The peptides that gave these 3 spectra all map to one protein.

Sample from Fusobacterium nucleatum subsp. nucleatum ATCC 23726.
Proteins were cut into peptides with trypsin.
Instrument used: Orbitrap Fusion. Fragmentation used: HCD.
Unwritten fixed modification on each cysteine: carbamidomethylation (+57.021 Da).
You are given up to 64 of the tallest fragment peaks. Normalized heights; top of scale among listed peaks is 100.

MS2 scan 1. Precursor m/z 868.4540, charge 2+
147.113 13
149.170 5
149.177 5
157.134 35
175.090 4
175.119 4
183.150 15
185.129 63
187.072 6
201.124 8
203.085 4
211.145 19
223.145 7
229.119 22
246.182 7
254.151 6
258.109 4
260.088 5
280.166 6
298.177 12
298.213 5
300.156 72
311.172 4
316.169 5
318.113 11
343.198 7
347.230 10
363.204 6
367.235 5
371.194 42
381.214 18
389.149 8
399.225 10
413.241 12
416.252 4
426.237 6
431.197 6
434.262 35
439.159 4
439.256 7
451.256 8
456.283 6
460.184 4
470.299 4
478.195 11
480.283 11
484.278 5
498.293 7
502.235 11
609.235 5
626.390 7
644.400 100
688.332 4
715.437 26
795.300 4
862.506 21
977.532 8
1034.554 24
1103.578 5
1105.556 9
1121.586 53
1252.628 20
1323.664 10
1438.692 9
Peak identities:
y(1) +K: 147.113
y(2) +V: 246.182
y(3) +T: 347.230
y(4) +S: 434.262
y(6) +PI: 644.400
y(7) +A: 715.437
y(8) +F: 862.506
y(9) +D: 977.532
y(10) +G: 1034.554
y(11) +S: 1121.586
y(12) +M: 1252.628
y(13) +A: 1323.664
y(14) +D: 1438.692
b(2) +IA: 185.129
b(3) +L: 298.213
b(4) +D: 413.241
b(5) +A: 484.278
y(4)-H2O: 416.252
y(6)-H2O: 626.390
y(11)-H2O: 1103.578
a(2): 157.134
a(5): 456.283
AM-CO internal: 175.090
PI-CO internal: 183.150
DA internal: 187.072
IS internal: 201.124
AM internal: 203.085
PI internal: 211.145
LD internal: 229.119
SGD internal: 260.088
PIS-H2O internal: 280.166
PIS internal: 298.177
ALD internal: 300.156
FAP internal: 316.169
DAM internal: 318.113
ALDA internal: 371.194
PIST internal: 399.225
LDAM internal: 431.197
PISTV internal: 498.293
Peptide candidates:
  IALDAMSGDFAPISTVK 0.99

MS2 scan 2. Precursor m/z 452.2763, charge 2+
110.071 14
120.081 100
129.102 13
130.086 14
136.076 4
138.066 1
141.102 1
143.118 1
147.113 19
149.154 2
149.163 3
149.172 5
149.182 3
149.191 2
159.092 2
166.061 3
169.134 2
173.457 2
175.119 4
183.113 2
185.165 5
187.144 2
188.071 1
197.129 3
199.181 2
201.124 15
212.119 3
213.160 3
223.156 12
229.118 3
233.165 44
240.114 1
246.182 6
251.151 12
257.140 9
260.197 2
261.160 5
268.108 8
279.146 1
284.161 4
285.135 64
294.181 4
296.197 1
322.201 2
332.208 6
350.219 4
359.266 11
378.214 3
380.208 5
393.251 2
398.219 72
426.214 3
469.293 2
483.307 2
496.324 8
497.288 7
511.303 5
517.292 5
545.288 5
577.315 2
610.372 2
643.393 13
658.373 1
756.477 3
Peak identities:
y(1) +K: 147.113
y(2) +V: 246.182
y(3) +I: 359.266
y(4) +H: 496.324
y(5) +F: 643.393
y(5)++: 322.201
y(6) +I: 756.477
b(2) +FI: 261.160
b(4) +FH: 545.288
b(5) +I: 658.373
y(1)-H2O: 129.102
y(1)-NH3: 130.086
a(2): 233.165
a(4): 517.292
IV-CO internal: 185.165
IV internal: 213.160
HI-CO internal: 223.156
HI internal: 251.151
FH-CO internal: 257.140
FH internal: 285.135
HIV internal: 350.219
IFH internal: 398.219
FHIV internal: 497.288
IFHI internal: 511.303
H immonium: 110.071
F immonium: 120.081
Peptide candidates:
  FIFHIVK 0.99

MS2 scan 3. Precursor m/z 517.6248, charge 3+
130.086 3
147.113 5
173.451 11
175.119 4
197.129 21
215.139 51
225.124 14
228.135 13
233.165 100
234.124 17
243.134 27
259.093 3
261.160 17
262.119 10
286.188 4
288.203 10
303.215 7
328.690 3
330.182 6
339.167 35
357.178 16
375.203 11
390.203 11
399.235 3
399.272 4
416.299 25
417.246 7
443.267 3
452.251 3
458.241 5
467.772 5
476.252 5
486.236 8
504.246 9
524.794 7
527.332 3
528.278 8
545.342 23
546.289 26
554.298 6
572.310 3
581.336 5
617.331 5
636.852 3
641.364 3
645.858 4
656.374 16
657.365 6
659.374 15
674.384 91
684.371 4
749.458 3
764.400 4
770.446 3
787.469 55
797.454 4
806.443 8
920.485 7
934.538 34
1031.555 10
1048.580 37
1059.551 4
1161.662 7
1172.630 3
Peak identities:
y(1) +K: 147.113
y(2) +R: 303.215
y(3) +L: 416.299
y(4) +E: 545.342
y(5) +E: 674.384
y(6) +I: 787.469
y(7) +F: 934.538
y(7)++: 467.772
y(8) +N: 1048.580
y(8)++: 524.794
y(9) +L: 1161.662
y(9)++: 581.336
y(10)++ +E: 645.858
b(2) +FI: 261.160
b(3) +E: 390.203
b(5) +LN: 617.331
b(6) +F: 764.400
y(1)-NH3: 130.086
y(2)-NH3: 286.188
y(3)-NH3: 399.272
y(4)-H2O: 527.332
y(5)-H2O: 656.374
y(5)-H2O++: 328.690
y(6)-NH3: 770.446
y(8)-NH3: 1031.555
y(10)-H2O++: 636.852
a(2): 233.165
IE-CO internal: 215.139
IE-H2O internal: 225.124
LN internal: 228.135
NF-CO internal: 234.124
IE internal: 243.134
EE internal: 259.093
NF internal: 262.119
ELN-H2O internal: 339.167
ELN internal: 357.178
LNF internal: 375.203
ELR internal: 399.235
ELNF internal: 504.246
EELR internal: 528.278
Peptide candidates:
  FIELNFIEELRK 0.99

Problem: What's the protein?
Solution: Phosphate acyltransferase (plsX, Q8RGX8).

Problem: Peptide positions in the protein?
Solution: IALDAMSGDFAPISTVK (3-19), FIFHIVK (244-250), FIELNFIEELRK (316-327).

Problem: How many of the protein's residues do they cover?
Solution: 36 out of 332 residues (11%).